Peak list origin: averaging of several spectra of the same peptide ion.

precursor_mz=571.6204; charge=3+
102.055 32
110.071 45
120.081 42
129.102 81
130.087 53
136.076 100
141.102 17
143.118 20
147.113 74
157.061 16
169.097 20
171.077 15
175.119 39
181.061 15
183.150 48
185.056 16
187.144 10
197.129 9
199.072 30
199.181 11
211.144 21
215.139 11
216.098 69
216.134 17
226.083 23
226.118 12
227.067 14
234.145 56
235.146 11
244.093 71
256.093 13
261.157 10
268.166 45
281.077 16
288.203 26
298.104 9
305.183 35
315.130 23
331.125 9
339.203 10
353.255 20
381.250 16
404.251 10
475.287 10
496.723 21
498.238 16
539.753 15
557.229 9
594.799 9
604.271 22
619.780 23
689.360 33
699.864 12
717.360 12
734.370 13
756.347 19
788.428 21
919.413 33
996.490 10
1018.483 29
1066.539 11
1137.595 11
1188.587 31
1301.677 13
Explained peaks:
| m/z | ion |
|---|---|
| 147.113 | y1 +K |
| 234.145 | y2 +S |
| 305.183 | y3 +A |
| 404.251 | y4 +V |
| 475.287 | y5 +A |
| 756.347 | y8 +GSD[Cation:Na] |
| 919.413 | y9 +Y |
| 1018.483 | y10 +V |
| 1188.587 | y12 +GI |
| 594.799 | y12^2+ |
| 1301.677 | y13 +L |
| 699.864 | y14^2+ +P |
| 244.093 | b2 +NE |
| 315.130 | b3 +A |
| 129.102 | y1-18 |
| 130.087 | y1-17 |
| 216.134 | y2-18 |
| 226.083 | b2-18 |
| 227.067 | b2-17 |
| 298.104 | b3-17 |
| 216.098 | a2 |
| 141.102 | internal AP-28 |
| 169.097 | internal AP |
| 183.150 | internal PL-28 |
| 211.144 | internal PL |
| 268.166 | internal PLG |
| 339.203 | internal APLG |
| 381.250 | internal PLGI |
| 102.055 | imm. E |
| 136.076 | imm. Y |
| 235.146 | y2 M+1 |
Top hit: NEAPLGIVYGSDAVASK and a sodium ion in place of a proton (+21.982 Da), position not fixed by the fragments
Conf.: almost certain
Protein match: Molybdate-binding protein ModA (modA, P37329); Position in protein: 186-202; Organism: Escherichia coli

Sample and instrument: Organism: Escherichia coli. The technique used to fragment the peptides was HCD.